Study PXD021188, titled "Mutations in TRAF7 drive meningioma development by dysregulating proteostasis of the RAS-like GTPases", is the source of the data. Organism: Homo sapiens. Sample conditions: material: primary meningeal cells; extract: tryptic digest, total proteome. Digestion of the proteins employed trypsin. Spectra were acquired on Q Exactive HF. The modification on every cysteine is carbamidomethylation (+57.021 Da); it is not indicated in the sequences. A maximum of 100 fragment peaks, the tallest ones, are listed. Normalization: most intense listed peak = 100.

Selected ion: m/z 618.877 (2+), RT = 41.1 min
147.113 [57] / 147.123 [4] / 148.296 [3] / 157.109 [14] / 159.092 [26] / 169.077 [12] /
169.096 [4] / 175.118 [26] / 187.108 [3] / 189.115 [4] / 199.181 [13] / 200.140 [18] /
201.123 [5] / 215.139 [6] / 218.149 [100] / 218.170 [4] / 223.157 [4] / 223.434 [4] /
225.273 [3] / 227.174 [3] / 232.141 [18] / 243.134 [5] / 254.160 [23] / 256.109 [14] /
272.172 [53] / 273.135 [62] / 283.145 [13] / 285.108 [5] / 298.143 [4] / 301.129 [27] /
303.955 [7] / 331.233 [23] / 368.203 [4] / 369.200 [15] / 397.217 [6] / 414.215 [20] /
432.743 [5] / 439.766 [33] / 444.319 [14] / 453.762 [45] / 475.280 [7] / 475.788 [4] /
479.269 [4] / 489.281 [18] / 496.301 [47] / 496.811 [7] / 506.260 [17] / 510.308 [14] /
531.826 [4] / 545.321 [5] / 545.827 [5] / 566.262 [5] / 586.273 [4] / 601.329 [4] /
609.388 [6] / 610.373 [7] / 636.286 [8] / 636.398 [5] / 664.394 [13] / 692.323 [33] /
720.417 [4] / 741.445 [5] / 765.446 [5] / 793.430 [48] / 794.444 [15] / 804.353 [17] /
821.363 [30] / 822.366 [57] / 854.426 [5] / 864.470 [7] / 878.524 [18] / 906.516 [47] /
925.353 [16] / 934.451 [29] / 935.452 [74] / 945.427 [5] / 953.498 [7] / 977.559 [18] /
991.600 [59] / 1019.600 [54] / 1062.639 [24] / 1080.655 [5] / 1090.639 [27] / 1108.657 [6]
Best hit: RPNKPAELIAK (0.99)
Theoretical neutral mass: 1235.7350 Da | Share of listed intensity explained: 45% | Bond coverage: 9 of 10
Peaks accounted for: 147.11 -> y(1), 200.14 -> y(2)-H2O, 201.12 -> y(2)-NH3, 218.15 -> y(2), 254.16 -> b(2), 331.23 -> y(3), 368.20 -> b(3), 397.22 -> b(7) 2+, 444.32 -> y(4), 453.76 -> b(8) 2+, 479.27 -> b(4)-NH3, 496.30 -> b(4), 510.31 -> b(9) 2+, 531.83 -> y(10)-H2O 2+, 545.83 -> b(10) 2+, 610.37 -> parent-NH3 2+, 636.40 -> a(6), 664.39 -> b(6), 741.45 -> y(7), 793.43 -> b(7), 878.52 -> a(8), 906.52 -> b(8), 991.60 -> a(9), 1019.60 -> b(9), 1062.64 -> y(10)-H2O, 1080.66 -> y(10), 1090.64 -> b(10)